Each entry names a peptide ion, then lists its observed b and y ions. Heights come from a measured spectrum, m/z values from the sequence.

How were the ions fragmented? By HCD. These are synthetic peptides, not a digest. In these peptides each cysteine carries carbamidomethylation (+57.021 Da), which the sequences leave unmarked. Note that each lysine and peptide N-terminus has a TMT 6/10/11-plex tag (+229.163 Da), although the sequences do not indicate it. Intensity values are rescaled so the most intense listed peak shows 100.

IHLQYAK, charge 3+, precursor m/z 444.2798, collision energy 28
• 224.1601 → 2 y2++
• 240.6602 → 16 b2++
• 297.2023 → 17 b3++
• 343.2543 → 12 b1
• 361.2315 → 100 b4++
• 369.7210 → 3 y4++
• 376.2757 → 38 y1
• 426.2631 → 3 y5++
• 442.7632 → 21 b5++
• 447.3128 → 70 y2
• 478.2818 → 3 b6++
• 480.3132 → 75 b2
• 494.7925 → 1 y6++
• 593.3973 → 31 b3
• 610.3762 → 69 y3
• 738.4348 → 10 y4

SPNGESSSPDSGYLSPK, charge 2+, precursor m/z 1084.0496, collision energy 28
• 317.2022 → 34 b1
• 376.2757 → 7 y1
• 473.3285 → 100 y2
• 528.2979 → 5 b3
• 560.3605 → 34 y3
• 673.4446 → 14 y4
• 714.3620 → 19 b5
• 801.3940 → 9 b6
• 888.4260 → 8 b7
• 925.9521 → 26 y16++
• 975.4581 → 21 b8
• 980.5614 → 44 y7
• 1187.5377 → 37 b10
• 1192.6411 → 21 y9
• 1279.6731 → 8 y10
• 1453.7372 → 10 y12
• 1494.6545 → 10 b13
• 1607.7386 → 10 b14
• 1694.7706 → 13 b15

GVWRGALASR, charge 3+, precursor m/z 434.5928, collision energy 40
• 175.1190 → 99 y1
• 262.1510 → 13 y2
• 287.1917 → 51 b1
• 333.1881 → 35 y3
• 364.7239 → 10 b4++
• 365.7196 → 4 y7++
• 386.2601 → 87 b2
• 393.2346 → 9 b5++
• 428.7532 → 21 b6++
• 446.2722 → 33 y4
• 458.7592 → 6 y8++
• 485.2952 → 19 b7++
• 508.2934 → 4 y9++
• 517.3093 → 13 y5
• 520.8138 → 8 b8++
• 564.3298 → 13 b9++
• 572.3394 → 27 b3
• 574.3307 → 100 y6
• 785.4620 → 6 b5
• 856.4991 → 9 b6
• 916.5112 → 2 y8

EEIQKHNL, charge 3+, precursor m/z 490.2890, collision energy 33
• 132.1019 → 1 y1
• 246.1448 → 8 y2
• 359.2128 → 3 b1
• 370.7345 → 1 y4++
• 383.2037 → 10 y3
• 434.7637 → 1 y5++
• 488.2554 → 21 b2
• 543.8316 → 100 b5++
• 601.3395 → 12 b3
• 612.3611 → 30 b6++
• 669.3825 → 1 b7++
• 729.3980 → 4 b4
• 740.4617 → 3 y4

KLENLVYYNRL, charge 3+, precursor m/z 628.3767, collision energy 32
• 132.1019 → 3 y1
• 288.2030 → 3 y2
• 294.2177 → 18 b1++
• 350.7597 → 14 b2++
• 402.2459 → 5 y3
• 415.2810 → 57 b3++
• 472.3025 → 65 b4++
• 528.8445 → 88 b5++
• 565.3093 → 14 y4
• 578.3787 → 100 b6++
• 587.4281 → 4 b1
• 659.9104 → 58 b7++
• 728.3726 → 44 y5
• 741.4421 → 10 b8++
• 798.4635 → 10 b9++
• 827.4410 → 32 y6
• 940.5251 → 8 y7
• 943.5977 → 4 b4
• 1054.5680 → 15 y8
• 1155.7501 → 2 b6
• 1183.6106 → 6 y9
• 1296.6947 → 4 y10

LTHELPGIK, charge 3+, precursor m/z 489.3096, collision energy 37
• 291.1841 → 71 b3++
• 322.2206 → 28 y4++
• 343.2543 → 12 b1
• 355.7054 → 71 b4++
• 376.2757 → 52 y1
• 412.2474 → 10 b5++
• 444.3019 → 45 b2
• 489.3598 → 24 y2
• 546.3813 → 68 y3
• 581.3608 → 48 b3
• 643.4340 → 100 y4
• 710.4034 → 44 b4
• 756.5181 → 4 y5
• 823.4875 → 8 b5

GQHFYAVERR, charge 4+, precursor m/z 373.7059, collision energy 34
• 166.1137 → 18 y2++
• 175.1190 → 29 y1
• 276.6582 → 25 b3++
• 280.1692 → 4 y4++
• 287.1917 → 26 b1
• 315.6877 → 23 y5++
• 331.2201 → 10 y2
• 350.1924 → 14 b4++
• 359.8578 → 15 y8+++
• 397.2194 → 100 y6++
• 415.2502 → 91 b2
• 431.7241 → 7 b5++
• 439.9016 → 1 b9+++
• 460.2627 → 3 y3
• 467.2426 → 6 b6++
• 470.7536 → 99 y7++
• 539.2831 → 8 y8++
• 552.3091 → 25 b3
• 559.3311 → 3 y4
• 603.3123 → 1 y9++
• 630.3682 → 7 y5
• 699.3776 → 1 b4
• 793.4315 → 1 y6

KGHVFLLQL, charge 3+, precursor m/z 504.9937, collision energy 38
• 132.1019 → 6 y1
• 260.1605 → 2 y2
• 391.2579 → 40 b3++
• 440.7921 → 60 b4++
• 514.3263 → 100 b5++
• 570.8683 → 58 b6++
• 627.4103 → 10 b7++
• 691.4396 → 2 b8++

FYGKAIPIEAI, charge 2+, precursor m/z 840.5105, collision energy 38
• 132.1019 → 5 y1
• 203.1390 → 3 y2
• 332.1816 → 2 y3
• 377.2386 → 11 b1
• 513.3129 → 72 b5++
• 540.3019 → 5 b2
• 542.3184 → 6 y5
• 569.8549 → 100 b6++
• 597.3234 → 3 b3
• 618.3813 → 7 b7++
• 674.9233 → 21 b8++
• 739.4446 → 21 b9++
• 774.9631 → 5 b10++
• 954.5813 → 13 b4
• 1025.6184 → 18 b5
• 1138.7025 → 10 b6